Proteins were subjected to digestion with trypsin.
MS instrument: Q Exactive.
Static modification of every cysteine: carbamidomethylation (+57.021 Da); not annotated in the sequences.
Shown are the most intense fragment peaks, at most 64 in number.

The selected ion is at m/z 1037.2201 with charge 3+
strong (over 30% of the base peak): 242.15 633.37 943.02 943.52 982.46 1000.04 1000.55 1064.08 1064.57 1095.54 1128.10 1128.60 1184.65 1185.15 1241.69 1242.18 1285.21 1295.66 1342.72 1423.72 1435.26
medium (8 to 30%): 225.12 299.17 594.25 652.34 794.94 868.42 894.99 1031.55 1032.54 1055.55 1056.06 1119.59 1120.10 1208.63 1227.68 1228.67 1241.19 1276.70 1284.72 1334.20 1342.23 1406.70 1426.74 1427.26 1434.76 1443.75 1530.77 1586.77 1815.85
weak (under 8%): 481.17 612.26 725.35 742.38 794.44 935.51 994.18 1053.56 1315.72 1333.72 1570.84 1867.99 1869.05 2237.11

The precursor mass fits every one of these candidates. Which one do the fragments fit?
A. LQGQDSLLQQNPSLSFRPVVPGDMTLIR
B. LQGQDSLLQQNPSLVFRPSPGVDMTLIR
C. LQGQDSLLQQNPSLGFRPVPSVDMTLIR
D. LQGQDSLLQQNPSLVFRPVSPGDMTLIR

LQGQDSLLQQNPSLGFRPVPSVDMTLIR (C).

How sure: very strong, 99%
Identified fragments: {"225.12": "b2-NH3", "242.15": "b2", "299.17": "b3", "612.26": "b6-NH3", "633.37": "y5", "725.35": "b7-NH3", "742.38": "b7", "794.44": "y14++", "943.02": "y17++", "943.52": "y17++ iso1", "1000.04": "y18++", "1000.55": "y18++ iso1", "1031.55": "y9", "1055.55": "y19-NH3++", "1056.06": "y19-NH3++ iso1", "1064.08": "y19++", "1064.57": "y19++ iso1", "1119.59": "y20-NH3++", "1120.10": "y20-NH3++ iso1", "1128.10": "y20++", "1128.60": "y20++ iso1", "1184.65": "y21++", "1185.15": "y21++ iso1", "1227.68": "y11", "1241.19": "y22++", "1241.69": "y22++ iso1", "1284.72": "y23++", "1295.66": "b24-H2O++", "1333.72": "y24-NH3++", "1342.23": "y24++", "1434.76": "y26++", "1435.26": "y26++ iso1", "1570.84": "y14-NH3", "1867.99": "y17-NH3"}